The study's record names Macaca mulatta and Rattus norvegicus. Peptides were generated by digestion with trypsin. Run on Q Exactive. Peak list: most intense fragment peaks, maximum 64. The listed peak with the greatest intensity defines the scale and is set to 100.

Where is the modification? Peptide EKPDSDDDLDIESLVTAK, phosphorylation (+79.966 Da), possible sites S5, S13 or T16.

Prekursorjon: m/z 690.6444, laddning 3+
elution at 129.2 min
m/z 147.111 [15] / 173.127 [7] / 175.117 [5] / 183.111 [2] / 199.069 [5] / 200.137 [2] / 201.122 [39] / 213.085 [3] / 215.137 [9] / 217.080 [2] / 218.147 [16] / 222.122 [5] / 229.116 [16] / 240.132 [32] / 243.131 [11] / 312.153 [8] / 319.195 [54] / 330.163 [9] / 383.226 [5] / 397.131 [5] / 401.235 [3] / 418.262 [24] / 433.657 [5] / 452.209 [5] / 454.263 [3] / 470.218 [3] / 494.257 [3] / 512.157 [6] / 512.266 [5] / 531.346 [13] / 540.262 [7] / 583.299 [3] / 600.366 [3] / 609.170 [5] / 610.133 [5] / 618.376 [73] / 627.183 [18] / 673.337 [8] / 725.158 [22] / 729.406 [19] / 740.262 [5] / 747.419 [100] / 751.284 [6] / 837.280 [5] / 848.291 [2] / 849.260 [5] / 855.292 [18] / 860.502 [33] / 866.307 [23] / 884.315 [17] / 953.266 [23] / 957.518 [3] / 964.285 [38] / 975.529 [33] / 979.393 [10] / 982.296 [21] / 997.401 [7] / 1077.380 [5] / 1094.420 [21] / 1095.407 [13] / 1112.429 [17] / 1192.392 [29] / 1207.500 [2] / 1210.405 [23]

y6 at 618.376, y7 at 747.419 and y8 at 860.502 will fit S5 but will not fit S13. Putting the modification on S5 matches y3 at 319.195, y6 at 618.376 and y7 at 747.419; putting it on T16 does not. Modified at S5: EKPDS[+79.9663]DDDLDIESLVTAK.

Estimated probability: 0.99
Matched peaks: [(147.111, "y1"), (199.069, "ES-H2O internal"), (200.137, "y2-H2O"), (201.122, "y2-NH3"), (213.085, "PD internal"), (215.137, "IE-CO internal"), (217.080, "ES internal"), (218.147, "y2"), (229.116, "DL internal"), (240.132, "b2-H2O"), (243.131, "IE internal"), (312.153, "IES-H2O internal"), (319.195, "y3"), (330.163, "IES internal"), (401.235, "y4-NH3"), (418.262, "y4"), (452.209, "b4-H2O"), (470.218, "b4"), (531.346, "y5"), (600.366, "y6-H2O"), (610.133, "PDS[+79.9663]DD internal"), (618.376, "y6"), (725.158, "PDS[+79.9663]DDD internal"), (729.406, "y7-H2O"), (747.419, "y7"), (849.260, "b7-H2O"), (860.502, "y8"), (884.315, "b8-H3PO4"), (957.518, "y9-H2O"), (964.285, "b8-H2O"), (975.529, "y9"), (982.296, "b8"), (997.401, "b9-H3PO4"), (1112.429, "b10-H3PO4"), (1192.392, "b10-H2O"), (1210.405, "b10")]